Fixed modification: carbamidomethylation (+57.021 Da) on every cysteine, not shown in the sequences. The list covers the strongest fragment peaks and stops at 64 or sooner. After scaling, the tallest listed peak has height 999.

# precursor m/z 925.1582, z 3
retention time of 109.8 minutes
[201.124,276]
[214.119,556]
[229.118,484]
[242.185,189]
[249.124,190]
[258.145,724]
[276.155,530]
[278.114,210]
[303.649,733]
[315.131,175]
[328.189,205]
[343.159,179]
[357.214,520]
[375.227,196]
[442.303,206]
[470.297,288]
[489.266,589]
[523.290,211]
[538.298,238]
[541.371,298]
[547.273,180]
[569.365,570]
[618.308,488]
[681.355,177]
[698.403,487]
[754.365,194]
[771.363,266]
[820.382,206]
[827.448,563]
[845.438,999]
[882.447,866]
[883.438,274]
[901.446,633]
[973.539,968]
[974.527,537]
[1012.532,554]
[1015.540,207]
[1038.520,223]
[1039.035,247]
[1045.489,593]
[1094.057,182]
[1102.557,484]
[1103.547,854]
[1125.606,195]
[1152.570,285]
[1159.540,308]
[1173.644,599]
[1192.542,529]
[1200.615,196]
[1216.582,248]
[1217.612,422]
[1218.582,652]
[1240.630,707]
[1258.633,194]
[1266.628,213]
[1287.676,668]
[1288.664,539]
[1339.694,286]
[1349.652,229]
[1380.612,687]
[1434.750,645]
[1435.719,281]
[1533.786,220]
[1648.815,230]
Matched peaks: 201.124 SL internal | 214.119 NV internal | 229.118 LD internal | 242.185 b2 | 258.145 y2-H2O | 276.155 y2 | 315.131 EGQ internal | 343.159 ENV internal | 357.214 b3 | 375.227 y3 | 442.303 a4 | 470.297 b4 | 489.266 y4 | 541.371 a5 | 569.365 b5 | 618.308 y5 | 698.403 b6 | 827.448 b7 | 845.438 y7 | 973.539 y8 | 1012.532 b9 | 1038.520 y18^2 | 1094.057 y19-H2O^2 | 1125.606 b10 | 1152.570 y20^2 | 1173.644 y10 | 1200.615 y21-NH3^2 | 1240.630 b11 | 1266.628 y22^2 | 1287.676 y11 | 1339.694 b12 | 1434.750 y12
Peptide matches:
1. KLDLVEEGQLDVFNSLKNIENVEK (99%)
Mods: none
Calculated monoisotopic mass: 2772.4545 Da
Precursor error: -0.6 ppm
Intensity explained: 54%
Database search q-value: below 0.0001
From protein: Septation ring formation regulator EzrA (ezrA, Q8DTQ3)
Protein positions: 394-417
Protein's organism: Streptococcus mutans
Order not shown by the fragments: K1-L2, G8-Q9, S15-L16, N18-I19, E23-K24

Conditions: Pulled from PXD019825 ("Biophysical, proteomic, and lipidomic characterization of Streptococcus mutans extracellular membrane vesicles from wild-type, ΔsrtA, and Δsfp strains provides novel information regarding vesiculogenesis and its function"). The analysed material came from Streptococcus mutans serotype C. Recorded for this sample: material: cytoplasmic membrane; medium: Terleckyj defined medium; genotype: sfp deletion. Proteins were subjected to digestion with trypsin. Acquisition instrument: Q Exactive HF.